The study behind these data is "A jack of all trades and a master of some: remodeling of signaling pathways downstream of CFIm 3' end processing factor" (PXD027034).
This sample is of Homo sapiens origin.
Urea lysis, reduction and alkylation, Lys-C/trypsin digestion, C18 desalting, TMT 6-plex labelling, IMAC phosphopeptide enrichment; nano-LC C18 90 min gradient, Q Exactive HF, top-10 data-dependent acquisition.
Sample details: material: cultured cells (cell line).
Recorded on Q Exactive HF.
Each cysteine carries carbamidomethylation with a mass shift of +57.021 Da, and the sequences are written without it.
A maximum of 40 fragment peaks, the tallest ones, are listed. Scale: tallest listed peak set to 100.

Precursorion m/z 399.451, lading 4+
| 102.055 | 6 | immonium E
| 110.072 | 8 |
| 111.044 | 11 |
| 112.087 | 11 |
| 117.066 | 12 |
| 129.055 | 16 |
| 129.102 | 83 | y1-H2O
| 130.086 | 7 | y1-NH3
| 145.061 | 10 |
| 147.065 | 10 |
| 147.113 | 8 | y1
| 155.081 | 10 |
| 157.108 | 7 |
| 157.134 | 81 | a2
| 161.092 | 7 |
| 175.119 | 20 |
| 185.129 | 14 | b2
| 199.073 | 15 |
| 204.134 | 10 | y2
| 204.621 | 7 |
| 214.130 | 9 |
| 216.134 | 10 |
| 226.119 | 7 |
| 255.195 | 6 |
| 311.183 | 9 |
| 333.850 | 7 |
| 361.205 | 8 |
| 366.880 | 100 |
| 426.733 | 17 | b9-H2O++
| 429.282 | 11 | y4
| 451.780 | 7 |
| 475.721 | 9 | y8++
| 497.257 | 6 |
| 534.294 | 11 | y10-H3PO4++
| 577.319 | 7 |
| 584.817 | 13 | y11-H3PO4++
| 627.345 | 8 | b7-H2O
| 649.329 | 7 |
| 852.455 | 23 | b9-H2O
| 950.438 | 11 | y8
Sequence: AIGSTSKPQES[Phospho]PKGK
Chance of being right: 99%
Modified residues: phosphorylation on S11; Theoretical neutral mass: 1593.7764 Da